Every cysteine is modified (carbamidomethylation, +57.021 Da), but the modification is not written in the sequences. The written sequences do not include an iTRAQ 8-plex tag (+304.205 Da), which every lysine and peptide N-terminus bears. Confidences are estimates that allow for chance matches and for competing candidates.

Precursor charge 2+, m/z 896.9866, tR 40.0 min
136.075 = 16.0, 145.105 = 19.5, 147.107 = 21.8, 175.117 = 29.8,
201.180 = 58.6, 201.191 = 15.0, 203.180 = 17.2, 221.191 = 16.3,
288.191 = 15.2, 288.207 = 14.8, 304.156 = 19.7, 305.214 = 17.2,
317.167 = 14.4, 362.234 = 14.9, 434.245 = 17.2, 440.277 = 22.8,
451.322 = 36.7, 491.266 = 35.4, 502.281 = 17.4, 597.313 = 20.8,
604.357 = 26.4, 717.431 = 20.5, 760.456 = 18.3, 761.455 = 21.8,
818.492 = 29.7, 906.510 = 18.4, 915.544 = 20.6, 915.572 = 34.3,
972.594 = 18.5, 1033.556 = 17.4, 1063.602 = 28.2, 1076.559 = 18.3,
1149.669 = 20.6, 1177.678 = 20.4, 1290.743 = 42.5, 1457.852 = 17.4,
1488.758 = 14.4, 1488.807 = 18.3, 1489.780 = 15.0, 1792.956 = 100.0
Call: GELIGGSDIVMELR
ID confidence: 0.90
PTMs: only the fixed ones
Monoisotopic mass: 1791.9707 Da
Explained intensity: 17%
Bond coverage: 6 of 13
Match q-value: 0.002
Protein match: Thioredoxin domain-containing protein (Ahy_A03g011579, A0A445DR51)
Residues: 467-480
Order taken from the database: E2-L3, G5-D8, I9-E12
Fragment annotation:
- 175.117: y1
- 288.207: y2
- 305.214: intact tag
- 362.234: b1
- 604.357: b3
- 717.431: b4
- 1033.556: b8
- 1076.559: y10

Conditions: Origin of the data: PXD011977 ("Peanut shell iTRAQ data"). The origin of the sample is Arachis hypogaea. Conditions of this sample: run type: fraction series; material: shell; extract: high-pH reversed-phase peptide fraction; itraq channels: mixed treatment conditions. Protease for the digest: trypsin. The peptides were measured on TripleTOF 5600.